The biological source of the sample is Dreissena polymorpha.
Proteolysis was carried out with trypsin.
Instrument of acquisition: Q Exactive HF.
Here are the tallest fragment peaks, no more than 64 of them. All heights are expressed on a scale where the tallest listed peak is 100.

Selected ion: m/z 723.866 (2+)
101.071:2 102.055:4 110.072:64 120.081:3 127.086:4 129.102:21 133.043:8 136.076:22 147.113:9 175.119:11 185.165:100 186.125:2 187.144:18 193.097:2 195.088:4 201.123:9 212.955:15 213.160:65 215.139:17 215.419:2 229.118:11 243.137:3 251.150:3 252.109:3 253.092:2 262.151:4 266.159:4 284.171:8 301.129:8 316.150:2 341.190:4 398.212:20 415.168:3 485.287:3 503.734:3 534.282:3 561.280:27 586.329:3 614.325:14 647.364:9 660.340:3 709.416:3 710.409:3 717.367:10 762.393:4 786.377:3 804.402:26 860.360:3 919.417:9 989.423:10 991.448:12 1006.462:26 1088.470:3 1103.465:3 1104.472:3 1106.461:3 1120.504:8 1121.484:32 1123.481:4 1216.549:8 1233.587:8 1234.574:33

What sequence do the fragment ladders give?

The neutral mass is 1445.717 Da for the 2+ precursor at m/z 723.866.

Start at 19.018 (water plus a proton) and follow the y series from the C-terminus:
y1 147.113: +128.095 = K
y2 284.171: +137.058 = H
y3 341.190: +57.019 = G
y4 398.212: +57.022 = G
y5 561.280: +163.068 = Y
y6 660.340: +99.060 = V
y7 717.367: +57.027 = G
y8 804.402: +87.035 = S
y9 919.417: +115.015 = D
y10 1006.462: +87.045 = S
y11 1121.484: +115.022 = D
y12 1234.574: +113.090 = L/I
The last y ion falls 212.15 short of MH+, which corresponds to a gap consistent with L/I + V

From these steps alone: [gap 212.15]LDSDSGVYGGHK. Leu and Ile weigh the same, so both are written L.

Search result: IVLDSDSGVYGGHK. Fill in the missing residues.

IV weighs 212.152, for the gap of 212.15.
The whole peptide comes to 1445.715 Da, against 1445.717 measured.

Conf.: firm
Annotated peaks:
185.17	a2
213.16	b2
110.07	H immonium
1234.57	y12
1121.48	y11
561.28	y5
1006.46	y10
804.40	y8
136.08	Y immonium
129.10	y1-H2O
398.21	y4
229.12	internal LD
989.42	y10-NH3
717.37	y7
201.12	internal LD-CO
147.11	y1
919.42	y9
1216.55	y12-H2O
284.17	y2
195.09	internal GH
266.16	y2-H2O
341.19	y3
660.34	y6
1104.47	y11-NH3
252.11	internal GGH
1103.47	y11-H2O
503.73	y10++
786.38	y8-H2O
316.15	internal LDS